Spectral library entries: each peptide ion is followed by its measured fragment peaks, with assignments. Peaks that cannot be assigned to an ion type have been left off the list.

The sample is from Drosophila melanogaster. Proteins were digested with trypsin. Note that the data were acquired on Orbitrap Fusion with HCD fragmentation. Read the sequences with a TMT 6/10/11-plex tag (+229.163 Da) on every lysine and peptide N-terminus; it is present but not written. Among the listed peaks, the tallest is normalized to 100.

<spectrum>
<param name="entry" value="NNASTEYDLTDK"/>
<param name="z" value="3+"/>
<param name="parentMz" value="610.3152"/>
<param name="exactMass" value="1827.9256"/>
<productMz>1124.50 846.42 828.40 820.46 818.42 717.37 705.43 699.36 689.38 616.32 598.31 592.35 529.29 501.30 491.30 458.26 376.28 344.21 279.10 231.10 230.17 136.08</productMz>
<ab>46 66 10 20 16 32 24 31 8 40 15 100 40 12 74 43 92 12 12 7 55 48</ab>
<label>"b8" "b6" "b6-H2O" "y5" "a6" "b5" "y4" "b5-H2O" "a5" "b4" "b4-H2O" "y3" "b3" "a3" "y2" "b2" "y1" "b1" "internal YD" "internal TE" "intact tag" "imm(Y)"</label>
</spectrum>
Confidence in the match: secure, 99%

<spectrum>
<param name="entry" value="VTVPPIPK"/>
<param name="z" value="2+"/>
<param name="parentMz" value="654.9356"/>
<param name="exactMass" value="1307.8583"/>
<productMz>980.63 836.54 808.55 780.52 683.46 586.41 529.35 511.34 501.36 473.33 390.76 376.28 329.24 308.20 301.24 230.17</productMz>
<ab>6 14 8 44 13 6 37 6 5 100 6 20 41 5 21 56</ab>
<label>"y7" "b6" "a6" "y5" "y4" "y3" "b3" "b3-H2O" "a3" "y2" "y5++" "y1" "b1" "internal PPI" "a1" "intact tag"</label>
</spectrum>
Confidence in the match: secure, 99%

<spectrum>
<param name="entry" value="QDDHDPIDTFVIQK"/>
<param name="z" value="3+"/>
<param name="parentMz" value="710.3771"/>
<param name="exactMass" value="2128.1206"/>
<productMz>1079.63 863.55 840.37 725.34 716.49 633.79 624.79 617.42 588.28 583.27 525.76 504.33 487.31 473.25 469.21 420.69 411.68 376.28 363.17 326.17 230.17 120.08</productMz>
<ab>13 14 79 19 33 8 47 68 52 33 13 61 13 21 27 84 13 66 16 18 100 10</ab>
<label>"y7" "y5" "b5" "b4" "y4" "b9++" "b9-H2O++" "y3" "b3" "b8++" "b7++" "y2" "y2-NH3" "b2" "b6++" "b5++" "b5-H2O++" "y1" "b4++" "internal DPI" "intact tag" "imm(F)"</label>
</spectrum>
Confidence in the match: probable, 90%

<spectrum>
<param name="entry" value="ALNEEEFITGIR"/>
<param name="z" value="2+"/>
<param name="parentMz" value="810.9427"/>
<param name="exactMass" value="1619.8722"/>
<productMz>1320.68 1207.60 1190.57 1175.61 1093.55 1062.53 1034.54 964.51 915.46 887.47 835.47 802.43 801.94 786.42 758.42 706.42 657.38 629.38 559.36 528.33 446.27 429.25 414.29 386.30 345.22 328.20 301.21 273.21 271.18 230.17 175.12 158.09 120.08</productMz>
<ab>31 32 10 15 17 64 14 30 100 15 28 21 11 43 10 37 37 15 9 27 15 19 33 14 14 14 79 45 9 98 58 13 27</ab>
<label>"y11" "y10" "y10-NH3" "b8" "y9" "b7" "a7" "y8" "b6" "a6" "y7" "precursor-NH3++" "precursor-H2O++" "b5" "a5" "y6" "b4" "a4" "y5" "b3" "y4" "y4-NH3" "b2" "a2" "y3" "y3-NH3" "b1" "a1" "y2-NH3" "intact tag" "y1" "y1-NH3" "imm(F)"</label>
</spectrum>
Confidence in the match: secure, 99%